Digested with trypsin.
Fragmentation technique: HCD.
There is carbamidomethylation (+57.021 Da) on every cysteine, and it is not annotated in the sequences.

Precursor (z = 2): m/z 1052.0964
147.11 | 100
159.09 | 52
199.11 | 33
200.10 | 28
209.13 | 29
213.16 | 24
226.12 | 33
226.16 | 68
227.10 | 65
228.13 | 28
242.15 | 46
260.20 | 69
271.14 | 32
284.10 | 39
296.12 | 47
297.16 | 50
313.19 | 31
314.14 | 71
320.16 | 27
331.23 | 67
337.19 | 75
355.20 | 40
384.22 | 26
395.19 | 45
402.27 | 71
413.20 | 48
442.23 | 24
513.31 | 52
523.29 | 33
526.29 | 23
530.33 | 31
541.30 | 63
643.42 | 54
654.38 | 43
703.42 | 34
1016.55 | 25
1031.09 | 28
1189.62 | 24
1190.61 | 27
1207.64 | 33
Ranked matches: {"KPESVLNTFSSK[Carbamyl]VLQAALK": "fairly high"}
Modified residues: carbamylation on K12 | Formula: C94H159N25O29 | Calculated monoisotopic mass: 2102.1736 Da | Error: +2.2 ppm | Explained intensity: 79% | Backbone bonds with an ion: 13 of 18 | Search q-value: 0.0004 | Measured neutral mass: 2102.178 Da
Labelled peaks:
| m/z | ion |
|---|---|
| 147.11 | y1 |
| 199.11 | int PE-CO |
| 200.10 | int QA |
| 209.13 | b2-NH3 |
| 213.16 | int VL |
| 226.16 | b2 |
| 227.10 | int PE |
| 228.13 | int LN |
| 242.15 | int LQ |
| 260.20 | y2 |
| 271.14 | int QAA |
| 296.12 | int PES-H2O |
| 313.19 | int LQA |
| 314.14 | int PES |
| 331.23 | y3 |
| 337.19 | b3-H2O |
| 355.20 | b3 |
| 384.22 | int LQAA |
| 402.27 | y4 |
| 413.20 | int PESV |
| 442.23 | b4 |
| 513.31 | y5-NH3 |
| 523.29 | b5-H2O |
| 526.29 | int PESVL |
| 530.33 | y5 |
| 541.30 | b5 |
| 643.42 | y6 |
| 654.38 | b6 |
| 1016.55 | b9 |
| 1190.61 | b11 |